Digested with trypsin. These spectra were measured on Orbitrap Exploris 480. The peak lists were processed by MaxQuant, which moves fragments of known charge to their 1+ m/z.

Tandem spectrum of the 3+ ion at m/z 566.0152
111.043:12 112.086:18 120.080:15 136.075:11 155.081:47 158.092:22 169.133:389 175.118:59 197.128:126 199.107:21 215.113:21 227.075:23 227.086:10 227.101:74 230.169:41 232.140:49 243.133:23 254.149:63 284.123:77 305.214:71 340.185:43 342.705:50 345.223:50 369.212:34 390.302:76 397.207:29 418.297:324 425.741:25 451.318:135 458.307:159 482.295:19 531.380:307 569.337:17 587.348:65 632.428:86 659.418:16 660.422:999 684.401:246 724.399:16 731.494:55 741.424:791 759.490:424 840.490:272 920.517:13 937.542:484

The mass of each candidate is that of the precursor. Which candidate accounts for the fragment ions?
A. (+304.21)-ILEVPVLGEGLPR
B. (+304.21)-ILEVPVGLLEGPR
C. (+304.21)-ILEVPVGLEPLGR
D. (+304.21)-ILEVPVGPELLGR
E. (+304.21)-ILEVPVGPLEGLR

Option: D; peptide: (+304.21)-ILEVPVGPELLGR.

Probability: 99%
Peak annotations:
- y1, 175.12
- y2, 232.14
- y3, 345.22
- y4, 458.31
- y5, 587.35
- y6, 684.40
- y6++, 342.71
- y7, 741.42
- y8, 840.49
- y9, 937.54
- b1, 418.30
- b2, 531.38
- b3, 660.42
- b4, 759.49
- y1-NH3, 158.09
- y2-NH3, 215.11
- y5-H2O, 569.34
- y7-NH3, 724.40
- y9-NH3, 920.52
- a1, 390.30
- a3, 632.43
- a4, 731.49
- internal GP, 155.08
- internal VP-CO, 169.13
- internal VP, 197.13
- internal PE-CO, 199.11
- internal PE, 227.10
- internal LE, 243.13
- internal PVG, 254.15
- internal GPE, 284.12
- internal PEL, 340.19
- internal GPEL, 397.21
- Imm-R-NH3, 112.09
- intact tag, 305.21